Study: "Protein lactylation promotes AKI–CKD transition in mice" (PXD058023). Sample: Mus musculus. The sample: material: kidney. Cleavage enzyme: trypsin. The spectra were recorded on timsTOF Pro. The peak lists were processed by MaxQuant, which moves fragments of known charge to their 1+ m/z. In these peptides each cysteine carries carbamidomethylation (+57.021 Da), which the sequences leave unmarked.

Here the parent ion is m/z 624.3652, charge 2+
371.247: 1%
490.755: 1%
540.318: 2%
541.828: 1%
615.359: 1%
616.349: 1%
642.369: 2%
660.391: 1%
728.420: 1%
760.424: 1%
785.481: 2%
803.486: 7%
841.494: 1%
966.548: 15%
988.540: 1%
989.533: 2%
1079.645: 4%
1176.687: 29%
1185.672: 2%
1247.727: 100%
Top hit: APLYK[+86.0368]TVEIK
Confidence: probable, 85%
Other contenders: other [unlikely, 15%]
PTMs: hydroxyisobutyrylation on K5
Theoretical neutral mass: 1246.7173 Da
Precursor error: -1.2 ppm
Share of listed intensity explained: 93%
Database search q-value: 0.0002
Source protein: Palmitoyltransferase ZDHHC5 (Zdhhc5, Q8VDZ4)
Residues: 88-97
Organism: Mus musculus
Precursor neutral mass: 1246.716 Da
Order taken from the database: K5-T6, V7-E8, I9-K10
Ions assigned:
803.486 → y6
966.548 → y7
1079.645 → y8
540.318 → y8^2+
1176.687 → y9
760.424 → b6
988.540 → b8
785.481 → y6-H2O
841.494 → b7-H2O
615.359 → parent-H2O^2+
1247.727 → parent